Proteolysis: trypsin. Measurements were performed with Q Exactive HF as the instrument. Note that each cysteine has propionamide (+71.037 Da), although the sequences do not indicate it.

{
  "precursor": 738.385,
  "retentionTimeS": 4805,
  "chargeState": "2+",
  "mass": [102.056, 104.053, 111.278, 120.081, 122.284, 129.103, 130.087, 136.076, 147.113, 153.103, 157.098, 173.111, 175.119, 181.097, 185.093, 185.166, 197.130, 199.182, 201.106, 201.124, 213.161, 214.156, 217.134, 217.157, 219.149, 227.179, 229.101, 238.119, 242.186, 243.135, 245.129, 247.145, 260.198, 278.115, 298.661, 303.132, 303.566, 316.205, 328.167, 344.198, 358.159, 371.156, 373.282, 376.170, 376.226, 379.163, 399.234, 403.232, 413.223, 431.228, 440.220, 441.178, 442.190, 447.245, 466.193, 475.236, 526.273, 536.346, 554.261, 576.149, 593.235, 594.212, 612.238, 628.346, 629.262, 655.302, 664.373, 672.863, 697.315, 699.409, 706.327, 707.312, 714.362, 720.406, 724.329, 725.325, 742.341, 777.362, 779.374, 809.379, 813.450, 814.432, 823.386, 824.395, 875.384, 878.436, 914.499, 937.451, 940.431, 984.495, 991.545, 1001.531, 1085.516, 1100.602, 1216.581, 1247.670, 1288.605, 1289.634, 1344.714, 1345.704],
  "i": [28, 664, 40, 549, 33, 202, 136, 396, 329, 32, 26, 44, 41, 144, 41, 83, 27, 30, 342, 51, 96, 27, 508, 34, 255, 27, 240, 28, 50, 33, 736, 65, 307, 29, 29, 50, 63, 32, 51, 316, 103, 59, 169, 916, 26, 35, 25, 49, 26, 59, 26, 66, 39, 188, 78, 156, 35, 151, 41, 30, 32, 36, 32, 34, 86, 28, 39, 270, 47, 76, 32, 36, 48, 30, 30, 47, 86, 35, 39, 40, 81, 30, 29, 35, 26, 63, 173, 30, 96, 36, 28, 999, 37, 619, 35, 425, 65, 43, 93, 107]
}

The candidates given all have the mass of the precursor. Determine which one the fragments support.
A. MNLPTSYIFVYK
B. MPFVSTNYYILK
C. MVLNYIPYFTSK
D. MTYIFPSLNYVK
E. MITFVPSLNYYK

The answer is B. Matching b and y ions: 3 for A, 18 for B, 4 for C, 3 for D and 4 for E.

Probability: 99%
Ion assignments: immonium M = 104.053; immonium F = 120.081; y1-H2O+ = 129.103; y1-NH3+ = 130.087; immonium Y = 136.076; y1+ = 147.113; a2+ = 201.106; int(PF-CO) = 217.134; int(FV-CO) = 219.149; b2+ = 229.101; y2-H2O+ = 242.186; int(PF) = 245.129; int(FV) = 247.145; y2+ = 260.198; int(NY) = 278.115; int(STN) = 303.132; int(PFV) = 344.198; b3-H2O+ = 358.159; y3+ = 373.282; b3+ = 376.170; int(TNY) = 379.163; int(PFVS) = 431.228; int(YYI) = 440.220; int(NYY) = 441.178; a4+ = 447.245; int(STNY) = 466.193; b4+ = 475.236; y4+ = 536.346; int(NYYI) = 554.261; y11++ = 672.863; y5+ = 699.409; b7+ = 777.362; y6+ = 813.450; y7+ = 914.499; b8+ = 940.431; y8+ = 1001.531; y9+ = 1100.602; b10+ = 1216.581; y10+ = 1247.670; y11+ = 1344.714